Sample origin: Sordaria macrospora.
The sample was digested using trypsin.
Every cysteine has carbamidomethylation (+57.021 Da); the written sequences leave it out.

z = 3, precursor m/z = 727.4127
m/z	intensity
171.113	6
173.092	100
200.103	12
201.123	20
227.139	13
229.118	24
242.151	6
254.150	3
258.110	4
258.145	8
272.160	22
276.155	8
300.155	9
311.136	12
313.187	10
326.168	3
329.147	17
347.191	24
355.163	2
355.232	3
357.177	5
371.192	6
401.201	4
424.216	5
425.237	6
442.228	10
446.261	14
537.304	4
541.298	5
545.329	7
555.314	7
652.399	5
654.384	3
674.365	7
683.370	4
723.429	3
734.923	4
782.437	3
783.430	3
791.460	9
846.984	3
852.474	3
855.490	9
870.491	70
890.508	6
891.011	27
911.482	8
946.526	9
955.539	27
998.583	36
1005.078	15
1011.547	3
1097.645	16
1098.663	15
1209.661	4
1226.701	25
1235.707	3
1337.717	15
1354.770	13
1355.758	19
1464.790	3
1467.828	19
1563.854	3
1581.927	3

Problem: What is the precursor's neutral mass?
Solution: Neutral mass: 2179.216 Da; formula: (m/z − 1.00728) × 3.

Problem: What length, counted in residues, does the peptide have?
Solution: A total of 20 residues.

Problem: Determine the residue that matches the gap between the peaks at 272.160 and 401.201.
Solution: For a gap of 129.041, the match is glutamate (E), with residue mass 129.043.

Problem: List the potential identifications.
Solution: TAVEAQLLQEVKPVEVVAEK - 0.99

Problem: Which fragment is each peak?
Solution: {"276.155": "y2", "347.191": "y3", "446.261": "y4", "545.329": "y5", "674.365": "y6", "870.491": "y8", "998.583": "y9", "1097.645": "y10", "1226.701": "y11", "1354.770": "y12", "1467.828": "y13", "890.508": "y16(2+)", "173.092": "b2", "272.160": "b3", "401.201": "b4", "258.145": "y2-H2O", "852.474": "y8-H2O", "1209.661": "y11-NH3", "1337.717": "y12-NH3", "946.526": "y17-NH3(2+)", "254.150": "b3-H2O", "171.113": "AV internal", "200.103": "AQ internal", "201.123": "VE-CO internal", "229.118": "VE internal", "242.151": "QL internal", "258.110": "QE internal", "300.155": "AVE internal", "311.136": "EAQ-H2O internal", "313.187": "AQL internal", "326.168": "PVE internal", "329.147": "EAQ internal", "355.232": "QLL internal", "357.177": "QEV internal", "371.192": "LQE internal", "425.237": "PVEV internal", "442.228": "EAQL internal"}

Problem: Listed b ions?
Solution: b2, b3 and b4.

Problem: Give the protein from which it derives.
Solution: Uncharacterized protein (SMACR_06292, A0A8S8ZWH9), residues 660 to 679.

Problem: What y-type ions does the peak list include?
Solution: y2, y3, y4, y5, y6, y8, y9, y10, y11, y12, y13 and y16.